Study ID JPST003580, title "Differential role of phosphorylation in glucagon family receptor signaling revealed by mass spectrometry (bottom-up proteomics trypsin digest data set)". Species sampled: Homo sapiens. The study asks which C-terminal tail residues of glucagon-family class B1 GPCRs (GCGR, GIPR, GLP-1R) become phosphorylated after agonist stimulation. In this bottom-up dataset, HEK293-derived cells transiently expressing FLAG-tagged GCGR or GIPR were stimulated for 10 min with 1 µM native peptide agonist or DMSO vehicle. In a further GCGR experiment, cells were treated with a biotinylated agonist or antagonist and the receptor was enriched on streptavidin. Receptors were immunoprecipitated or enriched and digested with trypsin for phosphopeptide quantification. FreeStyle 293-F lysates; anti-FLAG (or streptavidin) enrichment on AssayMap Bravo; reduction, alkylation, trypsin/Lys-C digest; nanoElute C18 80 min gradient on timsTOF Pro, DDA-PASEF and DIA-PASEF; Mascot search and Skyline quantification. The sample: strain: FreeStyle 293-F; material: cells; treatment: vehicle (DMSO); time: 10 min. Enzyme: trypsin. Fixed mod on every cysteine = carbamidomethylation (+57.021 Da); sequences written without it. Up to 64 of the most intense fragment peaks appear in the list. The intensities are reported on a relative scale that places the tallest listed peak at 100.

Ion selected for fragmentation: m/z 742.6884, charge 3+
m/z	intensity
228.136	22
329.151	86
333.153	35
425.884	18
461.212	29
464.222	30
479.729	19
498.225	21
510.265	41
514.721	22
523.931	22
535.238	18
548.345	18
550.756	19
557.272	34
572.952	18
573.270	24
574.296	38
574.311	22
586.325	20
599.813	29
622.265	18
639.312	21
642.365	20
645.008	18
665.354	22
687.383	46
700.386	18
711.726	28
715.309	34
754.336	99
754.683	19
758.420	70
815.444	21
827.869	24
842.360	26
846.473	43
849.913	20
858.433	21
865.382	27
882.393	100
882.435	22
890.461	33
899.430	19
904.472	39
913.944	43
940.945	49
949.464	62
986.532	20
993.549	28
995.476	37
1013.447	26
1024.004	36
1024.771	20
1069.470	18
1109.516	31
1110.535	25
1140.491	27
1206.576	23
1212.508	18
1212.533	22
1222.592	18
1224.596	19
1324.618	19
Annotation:
329.151,y2
754.336,y6
333.153,b3
461.212,b4
574.296,b5
687.383,b6
758.420,b7
815.444,b8
1222.592,b11
849.913,b15++
913.944,b16++
949.464,b17++
557.272,b5-NH3
940.945,b17-NH3++
573.270,internal-PEQAF
Top candidate: GFQQILAGEYDHLPEQAFY
Confidence: almost certain, 99%
Mods: none
Calculated monoisotopic mass: 2225.0429 Da
Mass error: +0.2 ppm
Bond coverage: 11 of 18
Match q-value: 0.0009
Taxon: Homo sapiens
Precursor neutral mass: 2225.043 Da
Residues the ladder does not order: G1-Q3, E9-D11, H12-L13, P14-E15, F18-Y19